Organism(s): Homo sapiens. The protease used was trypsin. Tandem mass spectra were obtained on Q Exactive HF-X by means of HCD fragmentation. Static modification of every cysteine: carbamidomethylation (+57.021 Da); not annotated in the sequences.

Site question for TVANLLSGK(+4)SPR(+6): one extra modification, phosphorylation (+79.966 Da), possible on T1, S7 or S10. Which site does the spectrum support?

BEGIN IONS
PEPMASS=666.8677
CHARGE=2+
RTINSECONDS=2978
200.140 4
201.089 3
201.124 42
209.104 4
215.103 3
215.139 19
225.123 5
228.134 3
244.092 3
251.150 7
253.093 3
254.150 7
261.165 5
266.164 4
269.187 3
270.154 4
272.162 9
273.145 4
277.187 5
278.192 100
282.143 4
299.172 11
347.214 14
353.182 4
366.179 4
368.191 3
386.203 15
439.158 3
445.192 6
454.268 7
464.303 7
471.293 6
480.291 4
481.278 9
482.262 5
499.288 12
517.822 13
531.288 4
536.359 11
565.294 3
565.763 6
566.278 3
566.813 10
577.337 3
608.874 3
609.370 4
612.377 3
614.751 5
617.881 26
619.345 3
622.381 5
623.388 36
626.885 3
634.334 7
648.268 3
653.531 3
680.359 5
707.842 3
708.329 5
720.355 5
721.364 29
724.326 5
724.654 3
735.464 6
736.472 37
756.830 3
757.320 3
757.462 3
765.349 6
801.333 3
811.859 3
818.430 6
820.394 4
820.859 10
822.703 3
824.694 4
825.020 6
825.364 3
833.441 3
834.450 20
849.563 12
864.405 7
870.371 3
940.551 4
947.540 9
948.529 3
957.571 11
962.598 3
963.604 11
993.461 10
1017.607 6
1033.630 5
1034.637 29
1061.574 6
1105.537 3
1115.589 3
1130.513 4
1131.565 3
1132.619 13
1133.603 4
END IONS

S10 carries the modification: TVANLLSGK(+4)S(ph)PR(+6). When tested against y3 at 445.192 and y5 at 634.334, the placement at S10 holds and the placement at S7 does not. The assignment to S10 agrees with b2 at 201.124, y6 at 721.364 and y7 at 834.450, while the assignment to T1 does not.

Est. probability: 99%
Matched peaks: 278.192 (y2), 445.192 (y3), 634.334 (y5), 721.364 (y6), 834.450 (y7), 947.540 (y8), 1061.574 (y9), 531.288 (y9(2+)), 1132.619 (y10), 566.813 (y10(2+)), 201.124 (b2), 272.162 (b3), 386.203 (b4), 499.288 (b5), 612.377 (b6), 261.165 (y2-NH3), 347.214 (y3-H3PO4), 536.359 (y5-H3PO4), 623.388 (y6-H3PO4), 736.472 (y7-H3PO4), 849.563 (y8-H3PO4), 963.604 (y9-H3PO4), 1034.637 (y10-H3PO4), 1115.589 (y10-NH3), 517.822 (y10-H3PO4(2+)), 254.150 (b3-H2O), 368.191 (b4-H2O), 481.278 (b5-H2O), 482.262 (b5-NH3), 957.571 (b10-H3PO4), 471.293 (a5), 617.881 (precursor-H3PO4(2+)), 200.140 (internal NL-CO), 228.134 (internal NL), 299.172 (internal ANL)